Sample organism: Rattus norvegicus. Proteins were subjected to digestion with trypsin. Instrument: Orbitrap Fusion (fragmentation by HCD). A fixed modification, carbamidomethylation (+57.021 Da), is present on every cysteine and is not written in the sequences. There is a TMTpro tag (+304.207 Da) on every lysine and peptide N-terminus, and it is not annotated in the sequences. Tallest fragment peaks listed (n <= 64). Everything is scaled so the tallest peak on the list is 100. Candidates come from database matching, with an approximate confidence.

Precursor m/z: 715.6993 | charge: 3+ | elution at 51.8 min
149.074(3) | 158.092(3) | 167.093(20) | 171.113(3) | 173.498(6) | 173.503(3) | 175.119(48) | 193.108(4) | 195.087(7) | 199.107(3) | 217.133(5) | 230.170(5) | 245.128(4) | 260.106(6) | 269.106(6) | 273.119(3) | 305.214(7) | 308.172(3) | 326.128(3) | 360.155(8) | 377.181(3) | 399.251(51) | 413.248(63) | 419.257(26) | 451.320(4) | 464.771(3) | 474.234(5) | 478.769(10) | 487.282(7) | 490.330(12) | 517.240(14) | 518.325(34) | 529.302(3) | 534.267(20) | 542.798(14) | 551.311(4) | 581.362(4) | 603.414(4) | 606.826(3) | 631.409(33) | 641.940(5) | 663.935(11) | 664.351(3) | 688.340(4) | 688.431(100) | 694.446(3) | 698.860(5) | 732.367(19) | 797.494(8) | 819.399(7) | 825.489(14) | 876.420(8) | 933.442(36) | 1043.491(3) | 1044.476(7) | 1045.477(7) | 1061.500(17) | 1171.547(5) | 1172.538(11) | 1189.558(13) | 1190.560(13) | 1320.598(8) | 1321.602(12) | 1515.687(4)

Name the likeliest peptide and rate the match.
NVLGHMQQGGSPTPFDR
Certainty: 0.99
Could also be: none found

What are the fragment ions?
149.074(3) n/a | 158.092(3) y1-NH3+ | 167.093(20) internal GH-CO | 171.113(3) internal LG | 173.498(6) n/a | 173.503(3) n/a | 175.119(48) y1+ | 193.108(4) n/a | 195.087(7) internal GH | 199.107(3) internal PT | 217.133(5) internal PF-CO | 230.170(5) n/a | 245.128(4) internal PF | 260.106(6) internal MQ | 269.106(6) internal HM | 273.119(3) y2-NH3+ | 305.214(7) tag ion | 308.172(3) internal LGH | 326.128(3) internal GHM | 360.155(8) internal PFD | 377.181(3) n/a | 399.251(51) n/a | 413.248(63) b5++ | 419.257(26) b1+ | 451.320(4) n/a | 464.771(3) n/a | 474.234(5) n/a | 478.769(10) b6++ | 487.282(7) n/a | 490.330(12) a2+ | 517.240(14) y4-NH3+ | 518.325(34) b2+ | 529.302(3) n/a | 534.267(20) y4+ | 542.798(14) b7++ | 551.311(4) n/a | 581.362(4) n/a | 603.414(4) a3+ | 606.826(3) b8++ | 631.409(33) b3+ | 641.940(5) n/a | 663.935(11) n/a | 664.351(3) n/a | 688.340(4) n/a | 688.431(100) b4+ | 694.446(3) n/a | 698.860(5) n/a | 732.367(19) y6+ | 797.494(8) a5+ | 819.399(7) y7+ | 825.489(14) b5+ | 876.420(8) y8+ | 933.442(36) y9+ | 1043.491(3) y10-H2O+ | 1044.476(7) y10-NH3+ | 1045.477(7) y10-NH3+ isotope | 1061.500(17) y10+ | 1171.547(5) y11-H2O+ | 1172.538(11) y11-NH3+ | 1189.558(13) y11+ | 1190.560(13) y11+ isotope | 1320.598(8) y12+ | 1321.602(12) y12+ isotope | 1515.687(4) n/a